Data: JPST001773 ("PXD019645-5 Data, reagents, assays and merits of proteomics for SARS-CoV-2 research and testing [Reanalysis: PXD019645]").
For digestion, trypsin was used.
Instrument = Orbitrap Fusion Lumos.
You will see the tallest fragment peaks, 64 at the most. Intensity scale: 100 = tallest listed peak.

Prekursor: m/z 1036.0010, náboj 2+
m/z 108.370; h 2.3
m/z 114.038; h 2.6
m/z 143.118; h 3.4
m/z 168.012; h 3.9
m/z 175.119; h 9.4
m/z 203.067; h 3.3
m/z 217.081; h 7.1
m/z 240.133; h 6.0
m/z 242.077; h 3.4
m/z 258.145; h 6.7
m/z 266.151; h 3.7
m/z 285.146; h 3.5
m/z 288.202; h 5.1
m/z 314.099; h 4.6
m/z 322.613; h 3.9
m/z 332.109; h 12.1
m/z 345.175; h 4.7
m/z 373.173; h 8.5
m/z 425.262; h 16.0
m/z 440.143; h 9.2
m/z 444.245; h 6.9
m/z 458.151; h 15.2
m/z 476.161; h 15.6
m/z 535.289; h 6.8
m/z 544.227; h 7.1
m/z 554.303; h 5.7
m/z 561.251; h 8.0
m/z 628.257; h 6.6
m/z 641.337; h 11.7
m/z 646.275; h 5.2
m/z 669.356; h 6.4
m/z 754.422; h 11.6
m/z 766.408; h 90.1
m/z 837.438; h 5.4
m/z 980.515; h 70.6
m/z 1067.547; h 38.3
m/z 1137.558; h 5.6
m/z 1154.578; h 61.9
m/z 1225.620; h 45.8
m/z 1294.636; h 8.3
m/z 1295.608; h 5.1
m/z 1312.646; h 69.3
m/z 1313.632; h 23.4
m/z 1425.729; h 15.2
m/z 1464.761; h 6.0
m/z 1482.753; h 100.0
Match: SEDSGIGLSASSPELSEHLR (prob. 99%)
Modifications: none | Formula: C85H139N25O35 | Monoisotopic mass: 2069.9865 Da | Order taken from the database: S1-E2, S4-G5, P13-E14
Peak labels:
y1: 175.119
DS internal: 203.067
b2: 217.081
SGI-H2O internal: 240.133
SGI internal: 258.145
y2: 288.202
b3-H2O: 314.099
b3: 332.109
DSGI internal: 373.173
y3: 425.262
b5-H2O: 458.151
b5: 476.161
y4: 554.303
b7-H2O: 628.257
y5: 641.337
y6: 754.422
y8: 980.515
y9: 1067.547
y10-NH3: 1137.558
y10: 1154.578
y11: 1225.620
y12-H2O: 1294.636
y12: 1312.646
y13: 1425.729
y14: 1482.753